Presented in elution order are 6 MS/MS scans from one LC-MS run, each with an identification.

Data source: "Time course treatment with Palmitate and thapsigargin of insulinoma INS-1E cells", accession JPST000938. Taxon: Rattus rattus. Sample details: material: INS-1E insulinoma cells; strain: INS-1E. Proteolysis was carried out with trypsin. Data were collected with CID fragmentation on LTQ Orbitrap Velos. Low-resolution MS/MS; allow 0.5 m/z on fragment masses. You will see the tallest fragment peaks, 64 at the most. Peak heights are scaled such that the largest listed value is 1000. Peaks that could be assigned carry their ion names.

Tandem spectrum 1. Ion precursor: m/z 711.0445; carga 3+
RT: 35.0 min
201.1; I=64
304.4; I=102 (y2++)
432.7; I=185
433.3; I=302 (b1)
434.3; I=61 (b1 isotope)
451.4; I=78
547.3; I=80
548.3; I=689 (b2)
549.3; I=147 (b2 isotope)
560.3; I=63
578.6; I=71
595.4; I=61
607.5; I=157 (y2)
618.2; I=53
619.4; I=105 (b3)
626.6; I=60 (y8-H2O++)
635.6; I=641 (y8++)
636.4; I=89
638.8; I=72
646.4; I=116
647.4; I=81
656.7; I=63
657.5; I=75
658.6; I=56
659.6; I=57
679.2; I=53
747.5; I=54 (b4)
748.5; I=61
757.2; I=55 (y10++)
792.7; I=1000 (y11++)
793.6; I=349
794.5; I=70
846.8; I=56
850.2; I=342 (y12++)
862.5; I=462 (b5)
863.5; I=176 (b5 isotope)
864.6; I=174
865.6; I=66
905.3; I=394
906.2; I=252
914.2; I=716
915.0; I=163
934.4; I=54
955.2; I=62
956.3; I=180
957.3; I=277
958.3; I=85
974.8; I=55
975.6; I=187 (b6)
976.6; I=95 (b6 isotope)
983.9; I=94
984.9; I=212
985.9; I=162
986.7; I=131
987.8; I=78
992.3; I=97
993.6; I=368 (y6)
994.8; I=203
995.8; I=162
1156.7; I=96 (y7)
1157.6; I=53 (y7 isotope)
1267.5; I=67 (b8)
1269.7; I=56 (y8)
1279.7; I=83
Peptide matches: {"[iTRAQ8plex]-QDAQDLYEAGEK[iTRAQ8plex]R": "99%"}
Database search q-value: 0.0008
Residues whose order the peaks leave open: A9-E11, K12-R13

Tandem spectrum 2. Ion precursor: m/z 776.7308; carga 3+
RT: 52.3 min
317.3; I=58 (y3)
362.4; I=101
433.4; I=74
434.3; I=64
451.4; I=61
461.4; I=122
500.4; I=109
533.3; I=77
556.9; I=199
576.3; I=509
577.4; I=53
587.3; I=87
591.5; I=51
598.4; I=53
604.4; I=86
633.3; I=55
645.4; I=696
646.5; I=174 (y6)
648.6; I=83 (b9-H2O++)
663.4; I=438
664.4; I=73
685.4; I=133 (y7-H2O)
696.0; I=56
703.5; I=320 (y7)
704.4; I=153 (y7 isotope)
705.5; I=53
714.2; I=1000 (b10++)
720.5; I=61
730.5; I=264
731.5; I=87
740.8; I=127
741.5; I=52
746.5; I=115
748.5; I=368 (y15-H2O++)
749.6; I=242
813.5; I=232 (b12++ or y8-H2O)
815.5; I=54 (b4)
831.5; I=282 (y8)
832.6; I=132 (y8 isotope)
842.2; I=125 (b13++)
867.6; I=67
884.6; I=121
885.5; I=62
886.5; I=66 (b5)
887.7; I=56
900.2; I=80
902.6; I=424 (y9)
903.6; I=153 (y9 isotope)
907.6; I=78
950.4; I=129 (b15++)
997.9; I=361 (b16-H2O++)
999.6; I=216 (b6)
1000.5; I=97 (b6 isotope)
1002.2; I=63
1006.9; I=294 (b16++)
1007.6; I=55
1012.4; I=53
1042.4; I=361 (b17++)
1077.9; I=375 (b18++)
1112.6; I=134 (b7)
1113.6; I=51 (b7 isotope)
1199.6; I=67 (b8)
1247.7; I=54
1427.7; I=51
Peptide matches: {"[iTRAQ8plex]-EM[Oxidation]SM[Oxidation]ALLSNLAQGDTLAAR": "99%"}
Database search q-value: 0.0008
Residues whose order the peaks leave open: E1-M4, N9-L10, D14-T15

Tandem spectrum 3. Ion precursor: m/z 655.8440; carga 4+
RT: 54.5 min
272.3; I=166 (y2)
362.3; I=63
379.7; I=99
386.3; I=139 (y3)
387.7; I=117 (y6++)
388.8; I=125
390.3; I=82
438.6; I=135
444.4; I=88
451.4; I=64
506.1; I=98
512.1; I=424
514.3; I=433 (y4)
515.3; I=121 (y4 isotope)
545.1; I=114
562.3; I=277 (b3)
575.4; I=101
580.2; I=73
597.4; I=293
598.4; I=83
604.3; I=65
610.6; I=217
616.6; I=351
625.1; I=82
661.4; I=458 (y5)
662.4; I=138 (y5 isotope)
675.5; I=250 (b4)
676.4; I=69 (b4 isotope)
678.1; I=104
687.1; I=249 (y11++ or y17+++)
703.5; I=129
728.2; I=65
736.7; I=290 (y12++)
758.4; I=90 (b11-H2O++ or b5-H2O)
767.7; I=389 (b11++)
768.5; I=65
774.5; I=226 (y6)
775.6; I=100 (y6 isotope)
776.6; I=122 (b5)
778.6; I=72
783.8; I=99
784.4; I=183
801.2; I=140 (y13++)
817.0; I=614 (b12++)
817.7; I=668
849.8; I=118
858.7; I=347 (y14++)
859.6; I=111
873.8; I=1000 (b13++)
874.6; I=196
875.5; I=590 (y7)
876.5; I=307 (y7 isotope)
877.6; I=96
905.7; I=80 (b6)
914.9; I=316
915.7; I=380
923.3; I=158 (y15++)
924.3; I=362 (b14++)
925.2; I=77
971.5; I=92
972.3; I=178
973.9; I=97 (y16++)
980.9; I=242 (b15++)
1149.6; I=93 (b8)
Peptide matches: {"[iTRAQ8plex]-AGELTEDEVERVITIM[Oxidation]QNPR": "99%"}
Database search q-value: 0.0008
Residues whose order the peaks leave open: A1-E3, V9-R11, P19-R20

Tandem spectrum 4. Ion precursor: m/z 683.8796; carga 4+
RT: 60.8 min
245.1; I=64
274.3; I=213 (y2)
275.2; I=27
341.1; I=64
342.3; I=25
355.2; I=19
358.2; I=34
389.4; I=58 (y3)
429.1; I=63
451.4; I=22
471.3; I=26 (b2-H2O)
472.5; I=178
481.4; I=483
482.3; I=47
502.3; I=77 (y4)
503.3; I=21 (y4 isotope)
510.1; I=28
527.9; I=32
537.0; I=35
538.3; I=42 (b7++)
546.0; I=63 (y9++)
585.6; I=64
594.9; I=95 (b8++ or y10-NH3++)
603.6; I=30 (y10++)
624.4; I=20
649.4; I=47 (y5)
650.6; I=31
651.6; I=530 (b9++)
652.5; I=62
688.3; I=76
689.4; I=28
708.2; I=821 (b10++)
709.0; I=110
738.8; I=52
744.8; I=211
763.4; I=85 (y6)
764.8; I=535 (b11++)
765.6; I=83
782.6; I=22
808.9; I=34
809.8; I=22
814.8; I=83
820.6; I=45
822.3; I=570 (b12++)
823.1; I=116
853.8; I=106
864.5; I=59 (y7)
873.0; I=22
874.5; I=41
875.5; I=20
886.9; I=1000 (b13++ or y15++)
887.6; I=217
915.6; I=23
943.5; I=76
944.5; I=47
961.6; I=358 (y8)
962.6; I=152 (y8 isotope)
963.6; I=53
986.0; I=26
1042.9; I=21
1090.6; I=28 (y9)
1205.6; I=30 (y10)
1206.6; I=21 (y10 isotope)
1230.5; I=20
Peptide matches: {"[iTRAQ8plex]-ALFARPDLLLLDEPTNM[Oxidation]LDVR": "99%"}
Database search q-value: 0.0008
Residues whose order the peaks leave open: A1-D7, V20-R21

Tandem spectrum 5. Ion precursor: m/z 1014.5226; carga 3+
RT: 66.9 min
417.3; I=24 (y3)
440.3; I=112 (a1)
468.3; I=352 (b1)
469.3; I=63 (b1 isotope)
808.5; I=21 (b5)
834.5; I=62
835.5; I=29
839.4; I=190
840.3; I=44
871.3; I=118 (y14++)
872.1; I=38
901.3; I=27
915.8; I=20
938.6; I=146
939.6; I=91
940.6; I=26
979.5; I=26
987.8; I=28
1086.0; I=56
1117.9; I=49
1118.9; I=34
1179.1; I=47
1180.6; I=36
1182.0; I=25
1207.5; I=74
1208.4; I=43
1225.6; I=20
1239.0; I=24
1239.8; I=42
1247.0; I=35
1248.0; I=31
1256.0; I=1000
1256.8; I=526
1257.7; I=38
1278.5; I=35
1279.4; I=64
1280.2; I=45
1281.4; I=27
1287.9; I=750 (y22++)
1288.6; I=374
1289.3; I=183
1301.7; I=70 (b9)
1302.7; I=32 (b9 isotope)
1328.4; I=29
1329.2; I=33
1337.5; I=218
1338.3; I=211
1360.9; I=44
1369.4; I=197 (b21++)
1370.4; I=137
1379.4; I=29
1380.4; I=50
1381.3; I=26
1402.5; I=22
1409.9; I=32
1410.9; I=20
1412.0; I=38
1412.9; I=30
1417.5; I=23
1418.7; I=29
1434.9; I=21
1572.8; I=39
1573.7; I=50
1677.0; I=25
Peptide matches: {"[iTRAQ8plex]-YPGGESYQDLVQRLEPVIM[Oxidation]ELER": "90%"}
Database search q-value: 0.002
Residues whose order the peaks leave open: P2-E5, S6-D9, L10-E20, E22-R23

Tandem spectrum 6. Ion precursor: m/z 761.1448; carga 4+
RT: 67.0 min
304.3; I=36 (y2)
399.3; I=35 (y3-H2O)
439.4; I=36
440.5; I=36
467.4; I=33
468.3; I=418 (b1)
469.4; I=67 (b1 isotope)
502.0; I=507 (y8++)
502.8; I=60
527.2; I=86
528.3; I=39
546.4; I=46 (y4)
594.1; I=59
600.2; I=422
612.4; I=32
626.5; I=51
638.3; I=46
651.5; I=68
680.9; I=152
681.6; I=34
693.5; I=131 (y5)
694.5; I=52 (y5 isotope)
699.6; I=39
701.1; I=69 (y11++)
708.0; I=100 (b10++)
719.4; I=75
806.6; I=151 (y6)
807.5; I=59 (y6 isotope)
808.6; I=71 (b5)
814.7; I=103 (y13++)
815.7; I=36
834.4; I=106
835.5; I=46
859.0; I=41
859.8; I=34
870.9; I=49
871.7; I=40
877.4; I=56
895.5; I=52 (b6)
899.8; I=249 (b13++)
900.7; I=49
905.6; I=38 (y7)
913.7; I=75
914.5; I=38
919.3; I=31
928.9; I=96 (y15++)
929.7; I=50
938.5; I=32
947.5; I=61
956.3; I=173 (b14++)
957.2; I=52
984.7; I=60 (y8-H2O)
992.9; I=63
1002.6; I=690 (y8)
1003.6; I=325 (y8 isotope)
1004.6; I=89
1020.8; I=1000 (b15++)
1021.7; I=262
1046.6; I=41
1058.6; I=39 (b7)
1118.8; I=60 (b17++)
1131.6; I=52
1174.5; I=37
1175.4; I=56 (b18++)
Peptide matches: {"[iTRAQ8plex]-YPGGESYQDLVQRLEPVIM[Oxidation]ELER": "99%"}
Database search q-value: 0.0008
Residues whose order the peaks leave open: P2-E5, D9-L10, V11-Q12, E20-L21, E22-R23